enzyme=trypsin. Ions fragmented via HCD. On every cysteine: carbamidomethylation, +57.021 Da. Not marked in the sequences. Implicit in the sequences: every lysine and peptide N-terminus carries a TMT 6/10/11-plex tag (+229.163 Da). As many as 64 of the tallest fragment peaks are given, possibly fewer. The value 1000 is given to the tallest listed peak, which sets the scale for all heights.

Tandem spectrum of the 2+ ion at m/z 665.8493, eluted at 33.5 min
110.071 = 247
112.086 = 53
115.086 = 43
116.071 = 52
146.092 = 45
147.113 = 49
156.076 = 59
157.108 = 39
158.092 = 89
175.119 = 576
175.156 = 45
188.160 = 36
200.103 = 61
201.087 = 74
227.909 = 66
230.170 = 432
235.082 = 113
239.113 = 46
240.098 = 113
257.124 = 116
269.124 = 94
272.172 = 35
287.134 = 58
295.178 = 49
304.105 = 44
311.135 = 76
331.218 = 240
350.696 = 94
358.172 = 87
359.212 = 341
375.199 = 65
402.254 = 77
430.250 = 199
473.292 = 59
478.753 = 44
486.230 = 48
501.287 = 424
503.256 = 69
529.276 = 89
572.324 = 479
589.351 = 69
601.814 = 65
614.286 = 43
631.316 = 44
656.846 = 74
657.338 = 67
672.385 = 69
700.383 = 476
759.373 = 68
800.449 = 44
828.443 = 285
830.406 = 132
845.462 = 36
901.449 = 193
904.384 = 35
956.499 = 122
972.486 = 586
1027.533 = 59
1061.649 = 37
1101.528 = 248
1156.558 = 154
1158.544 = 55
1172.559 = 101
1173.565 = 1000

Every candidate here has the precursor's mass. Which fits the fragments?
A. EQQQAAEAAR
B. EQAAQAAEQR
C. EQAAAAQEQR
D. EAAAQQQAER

D fits best.

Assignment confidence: 99%
Interpreted peaks: imm. R-NH3 112.086 | y1-H2O 157.108 | y1-NH3 158.092 | y1 175.119 | int. AQ 200.103 | int. AE 201.087 | intact tag 230.170 | int. QQ 257.124 | y2-NH3 287.134 | a1 331.218 | y3-NH3 358.172 | b1 359.212 | y3 375.199 | a2 402.254 | b2 430.250 | a3 473.292 | y4-NH3 486.230 | b3 501.287 | y4 503.256 | b4 572.324 | y5-NH3 614.286 | y5 631.316 | prec-H2O²⁺ 656.846 | prec-NH3²⁺ 657.338 | a5 672.385 | b5 700.383 | y6 759.373 | a6 800.449 | b6 828.443 | y7 830.406 | y8 901.449 | b7 956.499 | y9 972.486 | b8 1027.533